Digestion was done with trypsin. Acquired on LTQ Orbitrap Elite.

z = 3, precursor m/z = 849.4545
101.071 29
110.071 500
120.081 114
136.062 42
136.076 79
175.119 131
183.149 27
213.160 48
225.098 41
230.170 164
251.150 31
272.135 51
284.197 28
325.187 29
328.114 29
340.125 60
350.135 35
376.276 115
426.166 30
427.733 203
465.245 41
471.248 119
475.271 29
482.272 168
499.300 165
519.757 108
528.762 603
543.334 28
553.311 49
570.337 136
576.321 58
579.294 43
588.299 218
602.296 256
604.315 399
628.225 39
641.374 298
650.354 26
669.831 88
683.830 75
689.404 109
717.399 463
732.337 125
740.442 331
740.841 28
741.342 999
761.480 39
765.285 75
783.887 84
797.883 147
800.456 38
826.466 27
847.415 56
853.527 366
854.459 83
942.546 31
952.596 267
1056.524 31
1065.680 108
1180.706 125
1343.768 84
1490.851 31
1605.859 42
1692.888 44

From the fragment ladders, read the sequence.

Precursor at m/z 849.4545 and 3+, hence neutral mass 2545.342 Da.

The y-ion series, read from the C-terminus, with a start of 19.018 (water plus a proton):
y1 175.119: +156.101 = R
y? 499.300: +324.181 = unidentified residues
y? 570.337: +71.037 = A
y? 641.374: +71.037 = A
y? 740.442: +99.068 = V
y? 853.527: +113.085 = L/I
y? 952.596: +99.069 = V
y? 1065.680: +113.084 = L/I
y? 1180.706: +115.026 = D
y? 1343.768: +163.062 = Y
y? 1490.851: +147.083 = F
y? 1605.859: +115.008 = D
y? 1692.888: +87.029 = S
MH+ minus the last y ion: 853.46 = unidentified residues

We read the b series from the N-terminus, starting from a proton (1.007):
b? 475.271: +474.264 = a gap that may be M + N, after taking off the terminal +229.16 (this step gives no order)
b? 604.315: +129.044 = E
b? 717.399: +113.084 = L/I
b? 854.459: +137.060 = H
b? 1056.524: +202.065 = a gap that may be A + M, or D + S (this step gives no order)

These singly charged ions give only part of the sequence: (474.264 Da)ELHSDFYDLVLVAA(324.181 Da)R. Each L may be isoleucine.

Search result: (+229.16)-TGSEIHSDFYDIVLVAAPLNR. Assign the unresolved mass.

474.264: (+229.16)-TGS, 474.264 by calculation
324.181: PLN, 324.180 by calculation
The whole peptide comes to 2545.338 Da, against 2545.342 measured.

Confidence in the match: confident
Assignments: 175.12 = y_1 +R, 499.30 = y_4 +PLN, 570.34 = y_5 +A, 641.37 = y_6 +A, 740.44 = y_7 +V, 853.53 = y_8 +L, 952.60 = y_9 +V, 1065.68 = y_10 +I, 1180.71 = y_11 +D, 1343.77 = y_12 +Y, 1490.85 = y_13 +F, 1605.86 = y_14 +D, 1692.89 = y_15 +S, 475.27 = b_3 +(+229.16)-TGS, 604.32 = b_4 +E, 717.40 = b_5 +I, 854.46 = b_6 +H, 427.73 = b_6^2, 471.25 = b_7^2 +S, 1056.52 = b_8 +D, 528.76 = b_8^2, 602.30 = b_9^2 +F, 683.83 = b_10^2 +Y, 741.34 = b_11^2 +D, 797.88 = b_12^2 +I, 847.42 = b_13^2 +V, 272.14 = y_2-NH3, 482.27 = y_4-NH3, 553.31 = y_5-NH3, 519.76 = b_8-H2O^2, 732.34 = b_11-H2O^2, 576.32 = a_4, 689.40 = a_5, 826.47 = a_6, 213.16 = int(IV), 225.10 = int(HS), 251.15 = int(IH), 284.20 = int(LVA), 325.19 = int(PLN), 340.13 = int(HSD), 350.14 = int(SDF), 426.17 = int(DFY), 110.07 = immonium H, 120.08 = immonium F, 136.08 = immonium Y, 230.17 = whole tag